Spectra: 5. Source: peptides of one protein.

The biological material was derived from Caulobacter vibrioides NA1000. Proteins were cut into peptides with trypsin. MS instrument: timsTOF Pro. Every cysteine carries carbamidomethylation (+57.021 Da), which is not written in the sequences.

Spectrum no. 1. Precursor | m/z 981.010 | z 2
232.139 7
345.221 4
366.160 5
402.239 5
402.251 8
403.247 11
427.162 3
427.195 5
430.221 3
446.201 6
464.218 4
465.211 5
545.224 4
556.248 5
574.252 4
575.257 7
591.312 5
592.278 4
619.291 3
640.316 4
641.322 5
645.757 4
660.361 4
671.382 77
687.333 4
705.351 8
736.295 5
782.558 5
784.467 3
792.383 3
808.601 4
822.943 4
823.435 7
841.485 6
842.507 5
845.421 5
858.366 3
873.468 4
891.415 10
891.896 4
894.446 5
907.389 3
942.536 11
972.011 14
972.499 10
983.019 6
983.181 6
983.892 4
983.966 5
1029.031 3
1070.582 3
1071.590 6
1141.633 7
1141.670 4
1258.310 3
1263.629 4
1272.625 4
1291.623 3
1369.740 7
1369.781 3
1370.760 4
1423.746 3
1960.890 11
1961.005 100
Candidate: GGTTFGALDAQTGLPTAGLGR
P(correct): 0.99
Marked peaks:
232.139 7 y2
345.221 4 y3
366.160 5 ?
402.239 5 ?
402.251 8 y4
403.247 11 ?
427.162 3 ?
427.195 5 ?
430.221 3 ?
446.201 6 b5-H2O
464.218 4 b5
465.211 5 ?
545.224 4 ?
556.248 5 ?
574.252 4 b7-H2O
575.257 7 ?
591.312 5 ?
592.278 4 b7
619.291 3 ?
640.316 4 ?
641.322 5 ?
645.757 4 ?
660.361 4 ?
671.382 77 y7
687.333 4 b8-H2O
705.351 8 b8
736.295 5 ?
782.558 5 ?
784.467 3 y8
792.383 3 ?
808.601 4 ?
822.943 4 y17^2
823.435 7 ?
841.485 6 y9
842.507 5 ?
845.421 5 ?
858.366 3 ?
873.468 4 y18^2
891.415 10 b10
891.896 4 ?
894.446 5 ?
907.389 3 ?
942.536 11 y10
972.011 14 p-H2O^2
972.499 10 p-NH3^2
983.019 6 ?
983.181 6 ?
983.892 4 ?
983.966 5 ?
1029.031 3 ?
1070.582 3 y11
1071.590 6 ?
1141.633 7 y12
1141.670 4 ?
1258.310 3 ?
1263.629 4 ?
1272.625 4 b14-H2O
1291.623 3 ?
1369.740 7 y14
1369.781 3 ?
1370.760 4 ?
1423.746 3 y15-NH3
1960.890 11 ?
1961.005 100 p

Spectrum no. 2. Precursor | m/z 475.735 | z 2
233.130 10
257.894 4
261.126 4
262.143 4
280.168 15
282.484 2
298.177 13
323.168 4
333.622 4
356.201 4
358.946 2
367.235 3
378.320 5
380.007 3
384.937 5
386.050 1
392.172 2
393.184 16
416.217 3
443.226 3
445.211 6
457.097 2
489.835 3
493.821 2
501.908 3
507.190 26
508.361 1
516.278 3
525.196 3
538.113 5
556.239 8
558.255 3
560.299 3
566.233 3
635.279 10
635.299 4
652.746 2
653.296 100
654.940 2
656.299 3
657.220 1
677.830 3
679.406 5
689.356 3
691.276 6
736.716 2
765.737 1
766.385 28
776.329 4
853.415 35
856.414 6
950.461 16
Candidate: PSLPYMDK
P(correct): 0.99
Marked peaks:
233.130 10 internal-PY-CO
257.894 4 ?
261.126 4 internal-PY
262.143 4 y2
280.168 15 b3-H2O
282.484 2 ?
298.177 13 b3
323.168 4 ?
333.622 4 ?
356.201 4 ?
358.946 2 ?
367.235 3 ?
378.320 5 ?
380.007 3 ?
384.937 5 ?
386.050 1 ?
392.172 2 ?
393.184 16 y3
416.217 3 ?
443.226 3 ?
445.211 6 ?
457.097 2 ?
489.835 3 ?
493.821 2 ?
501.908 3 ?
507.190 26 internal-PYMD
508.361 1 ?
516.278 3 ?
525.196 3 ?
538.113 5 ?
556.239 8 y4
558.255 3 ?
560.299 3 ?
566.233 3 ?
635.279 10 y5-H2O
635.299 4 ?
652.746 2 ?
653.296 100 y5
654.940 2 ?
656.299 3 ?
657.220 1 ?
677.830 3 ?
679.406 5 ?
689.356 3 ?
691.276 6 ?
736.716 2 ?
765.737 1 ?
766.385 28 y6
776.329 4 ?
853.415 35 y7
856.414 6 ?
950.461 16 ?

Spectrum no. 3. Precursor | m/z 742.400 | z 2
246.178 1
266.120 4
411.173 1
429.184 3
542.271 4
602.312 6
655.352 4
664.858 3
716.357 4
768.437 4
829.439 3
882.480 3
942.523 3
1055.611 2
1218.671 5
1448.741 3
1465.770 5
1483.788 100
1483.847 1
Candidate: HQYLIINPGSDVK
P(correct): 0.99
Marked peaks:
246.178 1 y2
266.120 4 b2
411.173 1 b3-H2O
429.184 3 b3
542.271 4 b4
602.312 6 y6
655.352 4 b5
664.858 3 y12-H2O^2
716.357 4 y7
768.437 4 b6
829.439 3 y8
882.480 3 b7
942.523 3 y9
1055.611 2 y10
1218.671 5 y11
1448.741 3 ?
1465.770 5 ?
1483.788 100 p
1483.847 1 ?

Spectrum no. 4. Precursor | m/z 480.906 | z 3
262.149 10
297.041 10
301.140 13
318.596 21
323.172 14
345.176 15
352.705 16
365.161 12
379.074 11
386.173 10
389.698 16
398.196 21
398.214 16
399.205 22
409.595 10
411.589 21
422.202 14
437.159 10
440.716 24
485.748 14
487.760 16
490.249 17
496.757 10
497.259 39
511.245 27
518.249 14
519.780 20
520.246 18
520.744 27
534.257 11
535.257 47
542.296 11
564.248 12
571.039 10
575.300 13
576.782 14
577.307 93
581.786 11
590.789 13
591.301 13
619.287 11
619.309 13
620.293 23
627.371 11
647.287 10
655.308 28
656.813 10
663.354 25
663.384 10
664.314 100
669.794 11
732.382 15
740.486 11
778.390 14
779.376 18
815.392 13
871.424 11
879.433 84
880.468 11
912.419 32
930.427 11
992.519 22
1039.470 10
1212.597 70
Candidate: LDGYITDKHHLE
P(correct): 0.99
Marked peaks:
262.149 10 ?
297.041 10 ?
301.140 13 ?
318.596 21 ?
323.172 14 y5-H2O^2
345.176 15 internal-TDK
352.705 16 ?
365.161 12 ?
379.074 11 ?
386.173 10 ?
389.698 16 y6^2
398.196 21 y3
398.214 16 ?
399.205 22 ?
409.595 10 ?
411.589 21 ?
422.202 14 ?
437.159 10 ?
440.716 24 ?
485.748 14 ?
487.760 16 y8-H2O^2
490.249 17 ?
496.757 10 y8^2
497.259 39 ?
511.245 27 ?
518.249 14 internal-DKHH
519.780 20 ?
520.246 18 ?
520.744 27 ?
534.257 11 ?
535.257 47 y4
542.296 11 ?
564.248 12 ?
571.039 10 ?
575.300 13 ?
576.782 14 ?
577.307 93 ?
581.786 11 b10-H2O^2
590.789 13 b10^2
591.301 13 ?
619.287 11 ?
619.309 13 ?
620.293 23 ?
627.371 11 ?
647.287 10 ?
655.308 28 y11-H2O^2
656.813 10 ?
663.354 25 y5
663.384 10 ?
664.314 100 y11^2
669.794 11 ?
732.382 15 ?
740.486 11 ?
778.390 14 y6
779.376 18 ?
815.392 13 ?
871.424 11 ?
879.433 84 y7
880.468 11 ?
912.419 32 ?
930.427 11 ?
992.519 22 y8
1039.470 10 ?
1212.597 70 y10

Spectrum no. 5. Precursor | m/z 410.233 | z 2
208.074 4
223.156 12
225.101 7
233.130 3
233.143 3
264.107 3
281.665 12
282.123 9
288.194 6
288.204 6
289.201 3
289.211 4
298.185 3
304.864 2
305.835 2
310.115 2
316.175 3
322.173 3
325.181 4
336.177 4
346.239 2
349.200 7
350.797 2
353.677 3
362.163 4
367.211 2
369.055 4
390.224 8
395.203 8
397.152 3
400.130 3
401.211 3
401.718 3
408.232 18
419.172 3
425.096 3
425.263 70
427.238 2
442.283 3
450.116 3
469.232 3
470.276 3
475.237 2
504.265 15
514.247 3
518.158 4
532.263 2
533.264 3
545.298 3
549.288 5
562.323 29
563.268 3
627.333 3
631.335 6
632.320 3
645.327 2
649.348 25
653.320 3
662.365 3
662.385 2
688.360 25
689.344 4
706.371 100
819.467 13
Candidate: LGSHHIR
P(correct): 0.99
Marked peaks:
208.074 4 ?
223.156 12 ?
225.101 7 ?
233.130 3 ?
233.143 3 ?
264.107 3 internal-GSH-H2O
281.665 12 y4^2
282.123 9 internal-GSH
288.194 6 ?
288.204 6 y2
289.201 3 ?
289.211 4 ?
298.185 3 ?
304.864 2 ?
305.835 2 ?
310.115 2 ?
316.175 3 y5-H2O^2
322.173 3 ?
325.181 4 y5^2
336.177 4 ?
346.239 2 ?
349.200 7 ?
350.797 2 ?
353.677 3 ?
362.163 4 ?
367.211 2 a4
369.055 4 ?
390.224 8 ?
395.203 8 b4
397.152 3 ?
400.130 3 ?
401.211 3 ?
401.718 3 p-NH3^2
408.232 18 y3-NH3
419.172 3 ?
425.096 3 ?
425.263 70 y3
427.238 2 ?
442.283 3 ?
450.116 3 ?
469.232 3 ?
470.276 3 ?
475.237 2 ?
504.265 15 a5
514.247 3 ?
518.158 4 ?
532.263 2 b5
533.264 3 ?
545.298 3 y4-NH3
549.288 5 ?
562.323 29 y4
563.268 3 ?
627.333 3 b6-H2O
631.335 6 ?
632.320 3 ?
645.327 2 ?
649.348 25 y5
653.320 3 ?
662.365 3 ?
662.385 2 ?
688.360 25 y6-H2O
689.344 4 y6-NH3
706.371 100 y6
819.467 13 ?

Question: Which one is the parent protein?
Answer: OAR protein (CCNA_00974, A0A0H3C6X0).

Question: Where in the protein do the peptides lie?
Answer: LDGYITDKHHLE (356-367), LGSHHIR (486-492), GGTTFGALDAQTGLPTAGLGR (647-667), HQYLIINPGSDVK (782-794), PSLPYMDK (990-997).

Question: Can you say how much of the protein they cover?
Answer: Coverage 6% (61/1055 residues).